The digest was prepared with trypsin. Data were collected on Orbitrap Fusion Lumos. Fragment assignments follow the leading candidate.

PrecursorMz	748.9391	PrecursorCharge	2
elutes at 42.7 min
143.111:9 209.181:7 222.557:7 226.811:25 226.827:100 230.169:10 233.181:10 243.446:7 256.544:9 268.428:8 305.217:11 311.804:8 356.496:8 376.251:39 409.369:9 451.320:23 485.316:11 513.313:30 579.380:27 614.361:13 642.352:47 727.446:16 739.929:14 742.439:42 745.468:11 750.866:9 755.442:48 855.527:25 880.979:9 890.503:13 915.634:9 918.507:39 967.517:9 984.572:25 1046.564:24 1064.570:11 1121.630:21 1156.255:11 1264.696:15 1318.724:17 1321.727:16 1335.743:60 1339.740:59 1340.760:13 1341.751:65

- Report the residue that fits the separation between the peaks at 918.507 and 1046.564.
  Peak-to-peak difference 128.057; matches glutamine (Q), residue mass 128.059.

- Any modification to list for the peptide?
  Yes, this peptide carries a TMTpro tag on the N-terminus and a TMTpro tag on K7.

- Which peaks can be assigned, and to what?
  - 305.217: tag ion
- 376.251: b1
- 451.320: y1
- 485.316: a2
- 513.313: b2
- 579.380: y2
- 614.361: a3
- 642.352: b3
- 727.446: a4
- 739.929: p-H2O++
- 742.439: y3
- 755.442: b4
- 855.527: y4
- 890.503: a5
- 918.507: b5
- 984.572: y5
- 1046.564: b6
- 1121.630: y6

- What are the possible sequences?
  [TMTpro]-AHELYQK[TMTpro] [99%]

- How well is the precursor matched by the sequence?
  Calculated m/z 748.9395 implies an error of -0.5 ppm.

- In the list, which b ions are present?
  b1, b2, b3, b4, b5 and b6.